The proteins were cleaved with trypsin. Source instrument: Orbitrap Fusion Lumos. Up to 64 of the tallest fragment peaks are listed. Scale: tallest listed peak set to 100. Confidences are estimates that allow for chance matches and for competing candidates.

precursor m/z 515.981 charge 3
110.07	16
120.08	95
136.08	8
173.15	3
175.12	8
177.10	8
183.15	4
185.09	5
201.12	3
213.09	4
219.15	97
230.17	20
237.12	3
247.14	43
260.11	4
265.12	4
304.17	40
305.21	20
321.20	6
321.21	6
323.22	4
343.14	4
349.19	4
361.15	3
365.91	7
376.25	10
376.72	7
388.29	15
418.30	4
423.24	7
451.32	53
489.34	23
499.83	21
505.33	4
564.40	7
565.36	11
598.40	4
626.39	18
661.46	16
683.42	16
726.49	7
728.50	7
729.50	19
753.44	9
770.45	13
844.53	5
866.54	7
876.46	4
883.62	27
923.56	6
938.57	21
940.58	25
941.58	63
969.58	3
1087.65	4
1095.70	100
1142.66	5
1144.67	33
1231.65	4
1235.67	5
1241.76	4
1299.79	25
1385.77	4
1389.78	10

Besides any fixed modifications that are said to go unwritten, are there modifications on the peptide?
Yes, it is modified: a TMTpro tag on K7 and a TMTpro tag on K8.

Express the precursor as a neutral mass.
Mass (neutral) 1544.921 Da, computed as (m/z − 1.00728) × 3.

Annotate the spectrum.
y_1 at 451.32; y_2 at 883.62; y_3^2 at 499.83; y_4 at 1095.70; y_6 at 1299.79; b_2 at 247.14; b_3 at 304.17; a_2 at 219.15; internal PD-CO at 185.09; internal PD at 213.09; imm. F at 120.08; intact tag at 305.21

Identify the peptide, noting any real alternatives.
FVGFPDK[TMTpro]K[TMTpro]
Estimated probability: 0.99
Also possible: none